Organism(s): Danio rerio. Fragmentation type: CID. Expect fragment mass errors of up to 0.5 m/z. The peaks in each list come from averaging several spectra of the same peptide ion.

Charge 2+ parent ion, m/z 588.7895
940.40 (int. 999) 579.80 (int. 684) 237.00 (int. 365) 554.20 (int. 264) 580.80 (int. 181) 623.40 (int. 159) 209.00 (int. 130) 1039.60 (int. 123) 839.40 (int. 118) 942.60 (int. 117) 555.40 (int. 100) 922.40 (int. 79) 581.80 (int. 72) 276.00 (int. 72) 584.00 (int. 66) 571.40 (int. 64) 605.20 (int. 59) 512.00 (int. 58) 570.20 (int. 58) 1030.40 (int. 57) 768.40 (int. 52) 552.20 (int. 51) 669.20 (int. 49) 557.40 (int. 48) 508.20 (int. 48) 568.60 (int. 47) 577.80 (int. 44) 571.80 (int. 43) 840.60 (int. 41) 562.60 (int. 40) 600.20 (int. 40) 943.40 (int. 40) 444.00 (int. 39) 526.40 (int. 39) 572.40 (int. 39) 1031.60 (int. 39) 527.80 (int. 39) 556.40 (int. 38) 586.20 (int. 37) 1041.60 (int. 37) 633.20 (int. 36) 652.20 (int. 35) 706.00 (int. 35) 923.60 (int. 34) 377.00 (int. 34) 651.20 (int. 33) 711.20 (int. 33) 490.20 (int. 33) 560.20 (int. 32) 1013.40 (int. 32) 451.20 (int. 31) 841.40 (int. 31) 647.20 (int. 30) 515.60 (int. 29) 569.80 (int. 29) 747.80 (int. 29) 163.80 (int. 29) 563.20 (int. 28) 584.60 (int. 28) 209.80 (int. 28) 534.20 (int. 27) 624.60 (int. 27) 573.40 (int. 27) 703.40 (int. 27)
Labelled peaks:
209.00 a2
237.00 b2
276.00 y2
490.20 b5-H2O
508.20 b5
554.20 y4
579.80 parent-H2O++
605.20 b6-H2O
623.40 b6
624.60 b6 M+1
651.20 y5-H2O
652.20 y5-NH3
669.20 y5
768.40 y6
839.40 y7
840.60 y7 M+1
922.40 y8-H2O
923.60 y8-H2O M+1
940.40 y8
1030.40 b9
1031.60 b9 M+1
1039.60 y9
Matches:
* HVTAVDFMEK: near certain
Residues whose order the peaks leave open: F7-M8